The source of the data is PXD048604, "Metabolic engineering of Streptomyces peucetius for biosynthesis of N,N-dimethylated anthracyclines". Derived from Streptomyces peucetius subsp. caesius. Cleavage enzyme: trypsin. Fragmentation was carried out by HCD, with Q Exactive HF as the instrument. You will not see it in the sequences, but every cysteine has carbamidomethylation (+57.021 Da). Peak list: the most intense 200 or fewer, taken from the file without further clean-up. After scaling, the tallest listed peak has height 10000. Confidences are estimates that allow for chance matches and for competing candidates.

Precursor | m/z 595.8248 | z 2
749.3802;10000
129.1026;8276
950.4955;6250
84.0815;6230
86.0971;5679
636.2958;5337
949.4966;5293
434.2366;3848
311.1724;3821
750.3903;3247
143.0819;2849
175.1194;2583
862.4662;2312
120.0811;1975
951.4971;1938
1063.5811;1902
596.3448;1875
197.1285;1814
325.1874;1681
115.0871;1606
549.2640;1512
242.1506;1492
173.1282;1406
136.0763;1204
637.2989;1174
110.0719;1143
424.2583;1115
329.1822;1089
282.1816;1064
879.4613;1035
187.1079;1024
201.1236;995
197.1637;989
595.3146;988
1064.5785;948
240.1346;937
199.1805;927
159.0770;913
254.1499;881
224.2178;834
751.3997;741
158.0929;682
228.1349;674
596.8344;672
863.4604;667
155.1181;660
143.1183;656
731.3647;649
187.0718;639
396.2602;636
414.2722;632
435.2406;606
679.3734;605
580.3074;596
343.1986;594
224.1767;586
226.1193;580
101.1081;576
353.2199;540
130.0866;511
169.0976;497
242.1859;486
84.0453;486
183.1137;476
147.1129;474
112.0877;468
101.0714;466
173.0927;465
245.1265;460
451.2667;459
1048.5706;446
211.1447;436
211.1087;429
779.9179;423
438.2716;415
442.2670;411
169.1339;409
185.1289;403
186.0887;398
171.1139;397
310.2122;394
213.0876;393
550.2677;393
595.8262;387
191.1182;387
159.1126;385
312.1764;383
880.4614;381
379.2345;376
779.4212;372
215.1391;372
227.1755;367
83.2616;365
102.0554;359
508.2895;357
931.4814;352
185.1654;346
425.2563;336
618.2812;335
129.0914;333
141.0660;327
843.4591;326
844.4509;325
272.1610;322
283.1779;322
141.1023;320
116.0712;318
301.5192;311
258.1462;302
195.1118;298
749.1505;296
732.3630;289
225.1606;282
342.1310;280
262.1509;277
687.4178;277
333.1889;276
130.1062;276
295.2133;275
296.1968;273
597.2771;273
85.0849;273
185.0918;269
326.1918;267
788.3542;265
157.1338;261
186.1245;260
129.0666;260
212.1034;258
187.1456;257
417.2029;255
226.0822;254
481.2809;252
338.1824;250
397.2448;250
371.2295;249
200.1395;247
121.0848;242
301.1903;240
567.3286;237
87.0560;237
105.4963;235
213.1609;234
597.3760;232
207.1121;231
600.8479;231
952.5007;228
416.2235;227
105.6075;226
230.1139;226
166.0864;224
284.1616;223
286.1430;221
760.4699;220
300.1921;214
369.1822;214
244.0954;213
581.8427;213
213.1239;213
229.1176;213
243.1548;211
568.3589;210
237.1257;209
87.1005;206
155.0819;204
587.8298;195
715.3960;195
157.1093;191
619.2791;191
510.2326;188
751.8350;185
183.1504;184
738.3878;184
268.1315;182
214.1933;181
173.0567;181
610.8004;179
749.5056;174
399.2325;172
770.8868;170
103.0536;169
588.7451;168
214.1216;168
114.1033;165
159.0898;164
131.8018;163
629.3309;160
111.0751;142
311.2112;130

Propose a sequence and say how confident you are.
AAVSIISDTASR (prob. 99%)

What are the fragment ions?
86.0971 L/I immonium, 87.1005 L/I immonium isotope, 112.0877 R-NH3 immonium, 115.0871 a2, 141.0660 int AS-H2O, 143.0819 b2, 143.1183 int AV-CO, 155.0819 int TA-H2O, 157.1093 y1-H2O, 158.0929 y1-NH3, 159.0770 int AS, 159.1126 int VS-CO, 169.0976 int VS-H2O, 171.1139 int AV, 173.0927 int TA, 173.1282 int SI-CO, 175.1194 y1, 183.1137 int SI-H2O, 187.1079 int VS, 199.1805 int II-CO, 201.1236 int SI, 227.1755 int II, 240.1346 int AVS-H2O, 242.1506 b3, 243.1548 b3 isotope, 245.1265 y2-NH3, 258.1462 int AVS, 262.1509 y2, 282.1816 int VSI-H2O, 300.1921 int VSI, 301.1903 a4, 311.1724 b4-H2O, 312.1764 b4-H2O isotope, 329.1822 b4, 333.1889 y3, 371.2295 int AVSI, 414.2722 a5, 416.2235 y4-H2O, 424.2583 b5-H2O, 434.2366 y4, 435.2406 y4 isotope, 442.2670 b5, 549.2640 y5, 550.2677 y5 isotope, 595.8262 parent^2+, 618.2812 y6-H2O, 619.2791 y6-H2O isotope, 636.2958 y6, 637.2989 y6 isotope, 731.3647 y7-H2O, 732.3630 y7-H2O isotope, 749.3802 y7, 750.3903 y7 isotope, 751.3997 y7 2nd isotope, 844.4509 y8-H2O, 862.4662 y8, 931.4814 y9-H2O, 949.4966 y9, 950.4955 y9 isotope, 951.4971 y9 2nd isotope, 952.5007 y9 3rd isotope, 1048.5706 y10

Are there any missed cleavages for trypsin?
Missed cleavages: none.

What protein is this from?
Single-stranded DNA-binding protein (OGH68_18615, A0ABY6I8G3), residues 52 to 63.

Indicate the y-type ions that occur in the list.
y1, y2, y3, y4, y5, y6, y7, y8, y9 and y10.